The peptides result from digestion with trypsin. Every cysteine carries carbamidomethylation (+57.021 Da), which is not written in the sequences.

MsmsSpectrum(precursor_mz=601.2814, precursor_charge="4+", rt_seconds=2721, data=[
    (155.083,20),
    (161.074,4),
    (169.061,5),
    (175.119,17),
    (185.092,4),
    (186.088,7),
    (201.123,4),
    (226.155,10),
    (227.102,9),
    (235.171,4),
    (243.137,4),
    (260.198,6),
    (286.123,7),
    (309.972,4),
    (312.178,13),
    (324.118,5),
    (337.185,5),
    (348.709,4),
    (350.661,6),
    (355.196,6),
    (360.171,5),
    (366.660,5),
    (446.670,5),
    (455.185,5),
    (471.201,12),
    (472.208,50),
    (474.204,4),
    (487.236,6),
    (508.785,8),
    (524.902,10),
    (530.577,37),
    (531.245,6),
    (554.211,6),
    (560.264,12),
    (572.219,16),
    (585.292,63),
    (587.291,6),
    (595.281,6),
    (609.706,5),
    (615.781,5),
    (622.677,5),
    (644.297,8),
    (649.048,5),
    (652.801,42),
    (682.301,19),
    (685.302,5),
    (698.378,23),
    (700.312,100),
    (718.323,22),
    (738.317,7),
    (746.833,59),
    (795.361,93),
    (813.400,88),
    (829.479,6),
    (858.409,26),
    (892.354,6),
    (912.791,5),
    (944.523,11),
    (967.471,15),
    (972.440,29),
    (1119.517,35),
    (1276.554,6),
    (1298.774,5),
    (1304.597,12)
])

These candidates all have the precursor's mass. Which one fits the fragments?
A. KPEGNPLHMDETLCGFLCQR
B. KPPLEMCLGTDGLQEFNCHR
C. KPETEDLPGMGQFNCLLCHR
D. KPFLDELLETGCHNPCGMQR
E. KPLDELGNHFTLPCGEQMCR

Best fit: C
Count the b and y ions that match: 5 for A, 4 for B, 21 for C, 2 for D and 2 for E.

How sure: very strong
Identified fragments:
- y1, 175.119
- y2, 312.178
- y3, 472.208
- y5, 698.378
- y6, 858.409
- y7, 972.440
- y8, 1119.517
- y8++, 560.264
- y10, 1304.597
- y10++, 652.801
- y11++, 718.323
- y12++, 746.833
- y13++, 795.361
- y13+++, 530.577
- b2, 226.155
- b3, 355.196
- b5, 585.292
- b6, 700.312
- b6++, 350.661
- b7, 813.400
- b9, 967.471
- y3-NH3, 455.185
- y9-NH3++, 615.781
- y12-NH3++, 738.317
- b3-H2O, 337.185
- b6-H2O, 682.301
- internal-PG, 155.083
- internal-GQ, 186.088
- internal-PE, 227.102
- internal-PGM, 286.123
- internal-PGMGQ, 471.201
- internal-PETED, 572.219
- internal-PETEDL, 685.302